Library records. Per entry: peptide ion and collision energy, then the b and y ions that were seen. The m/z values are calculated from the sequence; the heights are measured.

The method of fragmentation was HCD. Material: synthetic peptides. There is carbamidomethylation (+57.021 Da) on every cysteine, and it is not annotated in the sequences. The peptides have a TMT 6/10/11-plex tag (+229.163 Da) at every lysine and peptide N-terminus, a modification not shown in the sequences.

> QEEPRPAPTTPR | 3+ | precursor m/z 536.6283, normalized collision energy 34
m/z = 496.785 | i = 100 | label = y9++
m/z = 616.314 | i = 49 | label = b3
m/z = 739.410 | i = 24 | label = y7
m/z = 487.271 | i = 16 | label = b2
m/z = 435.238 | i = 14 | label = b5++
m/z = 571.320 | i = 10 | label = y5
m/z = 668.857 | i = 7 | label = b10++
m/z = 358.229 | i = 6 | label = b1
m/z = 175.119 | i = 5 | label = y1
m/z = 561.307 | i = 5 | label = y10++
m/z = 618.333 | i = 4 | label = b9++
m/z = 272.172 | i = 3 | label = y2
m/z = 286.164 | i = 3 | label = y5++
m/z = 519.282 | i = 3 | label = b7++
m/z = 370.208 | i = 2 | label = y7++
m/z = 625.828 | i = 2 | label = y11++
m/z = 642.357 | i = 2 | label = y6
m/z = 717.383 | i = 2 | label = b11++
m/z = 474.267 | i = 1 | label = y4

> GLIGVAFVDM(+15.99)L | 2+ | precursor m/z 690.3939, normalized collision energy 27
m/z = 887.555 | i = 100 | label = b7
m/z = 740.487 | i = 95 | label = b6
m/z = 986.624 | i = 80 | label = b8
m/z = 394.164 | i = 66 | label = y3
m/z = 669.450 | i = 58 | label = b5
m/z = 279.137 | i = 54 | label = y2
m/z = 1101.651 | i = 43 | label = b9
m/z = 493.233 | i = 16 | label = y4
m/z = 513.360 | i = 16 | label = b3
m/z = 640.301 | i = 15 | label = y5
m/z = 570.381 | i = 8 | label = b4
m/z = 711.338 | i = 8 | label = y6
m/z = 132.102 | i = 5 | label = y1
m/z = 400.276 | i = 5 | label = b2

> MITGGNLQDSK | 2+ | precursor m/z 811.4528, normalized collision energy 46
m/z = 361.211 | i = 100 | label = b1
m/z = 463.308 | i = 43 | label = y2
m/z = 474.295 | i = 29 | label = b2
m/z = 803.428 | i = 15 | label = b6
m/z = 376.276 | i = 14 | label = y1
m/z = 689.385 | i = 13 | label = b5
m/z = 575.342 | i = 11 | label = b3
m/z = 578.335 | i = 8 | label = y3
m/z = 632.364 | i = 8 | label = b4
m/z = 706.393 | i = 6 | label = y4
m/z = 916.512 | i = 3 | label = b7
m/z = 819.477 | i = 2 | label = y5
m/z = 933.520 | i = 2 | label = y6
m/z = 1047.563 | i = 1 | label = y8
m/z = 1159.598 | i = 1 | label = b9

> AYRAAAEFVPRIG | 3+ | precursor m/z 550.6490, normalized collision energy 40
m/z = 555.301 | i = 100 | label = b8++
m/z = 481.766 | i = 87 | label = b7++
m/z = 442.277 | i = 72 | label = y4
m/z = 604.835 | i = 52 | label = b9++
m/z = 688.414 | i = 52 | label = y6
m/z = 817.457 | i = 32 | label = y7
m/z = 888.494 | i = 25 | label = y8
m/z = 310.690 | i = 24 | label = b3++
m/z = 464.271 | i = 21 | label = b2
m/z = 959.531 | i = 17 | label = y9
m/z = 301.207 | i = 16 | label = b1
m/z = 1030.568 | i = 16 | label = y10
m/z = 675.370 | i = 15 | label = y12++
m/z = 962.526 | i = 12 | label = b7
m/z = 1109.594 | i = 11 | label = b8
m/z = 653.361 | i = 10 | label = b10++
m/z = 189.123 | i = 9 | label = y2
m/z = 345.224 | i = 6 | label = y3
m/z = 417.245 | i = 6 | label = b6++
m/z = 346.208 | i = 3 | label = b4++
m/z = 381.727 | i = 3 | label = b5++
m/z = 409.232 | i = 3 | label = y7++
m/z = 1208.662 | i = 3 | label = b9
m/z = 221.642 | i = 2 | label = y4++

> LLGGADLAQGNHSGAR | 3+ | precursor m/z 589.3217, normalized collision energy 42
m/z = 756.445 | i = 100 | label = b6
m/z = 570.381 | i = 27 | label = b4
m/z = 698.333 | i = 27 | label = y7
m/z = 343.254 | i = 24 | label = b1
m/z = 390.210 | i = 22 | label = y4
m/z = 456.338 | i = 19 | label = b2
m/z = 641.418 | i = 16 | label = b5
m/z = 826.391 | i = 16 | label = y8
m/z = 175.119 | i = 11 | label = y1
m/z = 513.360 | i = 11 | label = b3
m/z = 897.429 | i = 11 | label = y9
m/z = 527.268 | i = 10 | label = y5
m/z = 869.529 | i = 10 | label = b7
m/z = 303.178 | i = 8 | label = y3
m/z = 641.311 | i = 5 | label = y6
m/z = 940.567 | i = 5 | label = b8
m/z = 264.138 | i = 4 | label = y5++
m/z = 246.156 | i = 2 | label = y2
m/z = 349.670 | i = 2 | label = y7++
m/z = 449.218 | i = 2 | label = y9++
m/z = 321.159 | i = 1 | label = y6++
m/z = 1010.513 | i = 1 | label = y10

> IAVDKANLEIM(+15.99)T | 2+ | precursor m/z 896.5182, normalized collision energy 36
m/z = 706.929 | i = 100 | label = b9++
m/z = 628.387 | i = 31 | label = b4
m/z = 585.866 | i = 30 | label = b7++
m/z = 763.471 | i = 29 | label = b10++
m/z = 642.408 | i = 24 | label = b8++
m/z = 343.254 | i = 18 | label = b1
m/z = 414.291 | i = 13 | label = b2
m/z = 513.360 | i = 7 | label = b3
m/z = 528.845 | i = 6 | label = b6++
m/z = 267.101 | i = 5 | label = y2
m/z = 1170.725 | i = 4 | label = b7
m/z = 836.989 | i = 3 | label = b11++
m/z = 1412.851 | i = 3 | label = b9
m/z = 985.645 | i = 2 | label = b5
m/z = 380.185 | i = 1 | label = y3
m/z = 1056.682 | i = 1 | label = b6
m/z = 1164.650 | i = 1 | label = y8
m/z = 1283.809 | i = 1 | label = b8

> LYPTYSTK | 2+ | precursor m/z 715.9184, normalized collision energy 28
m/z = 925.519 | i = 100 | label = y6
m/z = 506.318 | i = 92 | label = b2
m/z = 343.254 | i = 60 | label = b1
m/z = 1088.583 | i = 40 | label = y7
m/z = 544.795 | i = 15 | label = y7++
m/z = 564.355 | i = 12 | label = y3
m/z = 376.276 | i = 8 | label = y1
m/z = 727.419 | i = 8 | label = y4
m/z = 477.323 | i = 7 | label = y2
m/z = 867.481 | i = 6 | label = b5
m/z = 463.263 | i = 5 | label = y6++
m/z = 704.418 | i = 5 | label = b4
m/z = 828.466 | i = 4 | label = y5
m/z = 954.513 | i = 3 | label = b6
m/z = 1055.561 | i = 3 | label = b7

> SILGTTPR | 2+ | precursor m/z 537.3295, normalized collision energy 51
m/z = 317.202 | i = 100 | label = b1
m/z = 430.286 | i = 92 | label = b2
m/z = 175.119 | i = 50 | label = y1
m/z = 600.392 | i = 49 | label = b4
m/z = 543.370 | i = 40 | label = b3
m/z = 272.172 | i = 35 | label = y2
m/z = 531.289 | i = 8 | label = y5
m/z = 701.440 | i = 7 | label = b5
m/z = 644.373 | i = 5 | label = y6
m/z = 373.219 | i = 4 | label = y3
m/z = 757.457 | i = 4 | label = y7

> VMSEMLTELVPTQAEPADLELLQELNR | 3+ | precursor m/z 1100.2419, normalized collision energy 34
m/z = 1410.759 | i = 100 | label = y12
m/z = 1150.569 | i = 95 | label = b8
m/z = 807.394 | i = 74 | label = b5
m/z = 1263.653 | i = 68 | label = b9
m/z = 920.478 | i = 57 | label = b6
m/z = 1127.642 | i = 39 | label = y9
m/z = 1362.721 | i = 38 | label = b10
m/z = 676.354 | i = 35 | label = b4
m/z = 1021.526 | i = 24 | label = b7
m/z = 772.431 | i = 18 | label = y6
m/z = 885.515 | i = 18 | label = y7
m/z = 659.347 | i = 17 | label = y5
m/z = 1242.669 | i = 15 | label = y10
m/z = 1539.801 | i = 15 | label = y13
m/z = 1936.997 | i = 15 | label = y17
m/z = 1014.558 | i = 14 | label = y8
m/z = 1610.838 | i = 14 | label = y14
m/z = 175.119 | i = 8 | label = y1
m/z = 329.239 | i = 8 | label = b1
m/z = 402.246 | i = 8 | label = y3
m/z = 531.289 | i = 8 | label = y4
m/z = 289.162 | i = 6 | label = y2

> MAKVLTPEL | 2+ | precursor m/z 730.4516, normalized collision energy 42
m/z = 444.791 | i = 100 | label = b4++
m/z = 501.333 | i = 94 | label = b5++
m/z = 551.857 | i = 45 | label = b6++
m/z = 358.197 | i = 34 | label = y3
m/z = 361.211 | i = 32 | label = b1
m/z = 789.506 | i = 29 | label = b3
m/z = 432.248 | i = 24 | label = b2
m/z = 888.574 | i = 18 | label = b4
m/z = 1001.658 | i = 11 | label = b5
m/z = 261.145 | i = 6 | label = y2
m/z = 664.904 | i = 6 | label = b8++
m/z = 459.245 | i = 5 | label = y4
m/z = 132.102 | i = 3 | label = y1
m/z = 1102.706 | i = 3 | label = b6
m/z = 600.383 | i = 2 | label = b7++
m/z = 1099.692 | i = 2 | label = y8

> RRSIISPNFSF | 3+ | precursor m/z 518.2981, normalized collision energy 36
m/z = 577.354 | i = 100 | label = b8++
m/z = 166.086 | i = 25 | label = y1
m/z = 650.888 | i = 11 | label = b9++
m/z = 253.118 | i = 9 | label = y2
m/z = 471.806 | i = 8 | label = b6++
m/z = 694.404 | i = 4 | label = b10++
m/z = 1153.700 | i = 4 | label = b8
m/z = 520.332 | i = 3 | label = b7++
m/z = 371.748 | i = 1 | label = b4++
m/z = 428.290 | i = 1 | label = b5++

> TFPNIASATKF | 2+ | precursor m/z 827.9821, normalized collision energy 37
m/z = 478.286 | i = 100 | label = b2
m/z = 1177.678 | i = 100 | label = y9
m/z = 331.218 | i = 95 | label = b1
m/z = 853.498 | i = 65 | label = y6
m/z = 782.461 | i = 58 | label = y5
m/z = 624.392 | i = 38 | label = y3
m/z = 689.382 | i = 38 | label = b4
m/z = 523.344 | i = 31 | label = y2
m/z = 802.466 | i = 31 | label = b5
m/z = 695.429 | i = 27 | label = y4
m/z = 873.503 | i = 27 | label = b6
m/z = 1324.746 | i = 24 | label = y10
m/z = 745.443 | i = 16 | label = b10++
m/z = 960.535 | i = 16 | label = b7
m/z = 966.582 | i = 16 | label = y7
m/z = 1031.572 | i = 15 | label = b8
m/z = 1080.625 | i = 15 | label = y8
m/z = 1132.620 | i = 11 | label = b9
m/z = 575.339 | i = 4 | label = b3
m/z = 662.877 | i = 2 | label = y10++

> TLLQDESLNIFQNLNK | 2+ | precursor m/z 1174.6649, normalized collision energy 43
m/z = 331.218 | i = 100 | label = b1
m/z = 444.302 | i = 87 | label = b2
m/z = 800.472 | i = 56 | label = b5
m/z = 376.276 | i = 45 | label = y1
m/z = 557.386 | i = 40 | label = b3
m/z = 490.319 | i = 36 | label = y2
m/z = 1016.546 | i = 32 | label = b7
m/z = 685.445 | i = 29 | label = b4
m/z = 1243.673 | i = 26 | label = b9
m/z = 717.446 | i = 25 | label = y4
m/z = 929.514 | i = 22 | label = b6
m/z = 845.504 | i = 13 | label = y5
m/z = 1129.630 | i = 12 | label = b8
m/z = 603.403 | i = 11 | label = y3
m/z = 992.573 | i = 11 | label = y6
m/z = 1356.757 | i = 8 | label = b10